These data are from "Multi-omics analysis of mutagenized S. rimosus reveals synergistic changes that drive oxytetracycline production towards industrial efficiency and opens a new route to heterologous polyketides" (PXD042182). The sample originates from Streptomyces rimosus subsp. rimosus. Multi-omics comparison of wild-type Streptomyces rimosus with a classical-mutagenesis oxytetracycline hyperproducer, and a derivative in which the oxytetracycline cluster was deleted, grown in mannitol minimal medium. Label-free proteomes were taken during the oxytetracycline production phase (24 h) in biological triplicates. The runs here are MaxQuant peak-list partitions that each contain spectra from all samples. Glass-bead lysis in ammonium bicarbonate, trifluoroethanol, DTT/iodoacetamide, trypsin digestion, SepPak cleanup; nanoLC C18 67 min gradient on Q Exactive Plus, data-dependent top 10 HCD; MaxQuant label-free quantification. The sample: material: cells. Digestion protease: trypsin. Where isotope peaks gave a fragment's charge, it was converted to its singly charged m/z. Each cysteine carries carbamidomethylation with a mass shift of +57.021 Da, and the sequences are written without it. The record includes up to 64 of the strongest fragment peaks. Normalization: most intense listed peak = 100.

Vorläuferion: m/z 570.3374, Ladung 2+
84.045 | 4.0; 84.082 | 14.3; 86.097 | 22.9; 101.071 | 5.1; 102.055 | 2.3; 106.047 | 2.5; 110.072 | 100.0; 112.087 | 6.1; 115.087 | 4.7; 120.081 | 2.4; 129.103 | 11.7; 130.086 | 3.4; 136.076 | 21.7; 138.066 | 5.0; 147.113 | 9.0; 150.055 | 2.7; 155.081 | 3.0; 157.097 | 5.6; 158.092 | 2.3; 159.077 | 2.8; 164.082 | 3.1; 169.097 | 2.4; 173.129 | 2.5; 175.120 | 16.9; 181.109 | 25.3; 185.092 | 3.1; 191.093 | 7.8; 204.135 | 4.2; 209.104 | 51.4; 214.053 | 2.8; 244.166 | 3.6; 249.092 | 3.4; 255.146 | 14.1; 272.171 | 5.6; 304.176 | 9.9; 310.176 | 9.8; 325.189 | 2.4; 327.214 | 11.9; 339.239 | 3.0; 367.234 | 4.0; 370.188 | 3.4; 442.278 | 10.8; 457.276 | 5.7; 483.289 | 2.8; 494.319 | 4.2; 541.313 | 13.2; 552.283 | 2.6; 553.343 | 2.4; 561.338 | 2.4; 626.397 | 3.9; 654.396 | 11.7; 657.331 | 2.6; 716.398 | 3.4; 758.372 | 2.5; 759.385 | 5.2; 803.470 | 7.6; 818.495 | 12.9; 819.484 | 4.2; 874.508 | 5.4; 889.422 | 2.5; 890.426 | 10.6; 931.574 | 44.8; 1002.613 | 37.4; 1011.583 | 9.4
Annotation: 110.072 is imm H | 209.104 is b2+ | 931.574 is y8+ | 1002.613 is y9+ | 181.109 is a2+ | 86.097 is imm L/I | 136.076 is imm Y | 84.082 is imm K-NH3 | 818.495 is y7+ | 129.103 is y1-H2O+ | 304.176 is b3-H2O+ | 310.176 is y2+ | 147.113 is y1+ | 191.093 is b2-H2O+ | 112.087 is imm R-NH3 | 157.097 is internal GV | 130.086 is y1-NH3+ | 561.338 is precursor-H2O++
Hits: {"HALGVRPVYK": 0.99}
Modifications: none; Molecular formula: C53H86N16O12; Calculated monoisotopic mass: 1138.6611 Da; Error: -0.8 ppm; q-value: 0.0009; Protein match: Carbamoyl phosphate synthase large chain (carB, A0ABY3ZFN0); Residues: 518-527; Organism: Streptomyces rimosus; Precursor neutral mass: 1138.660 Da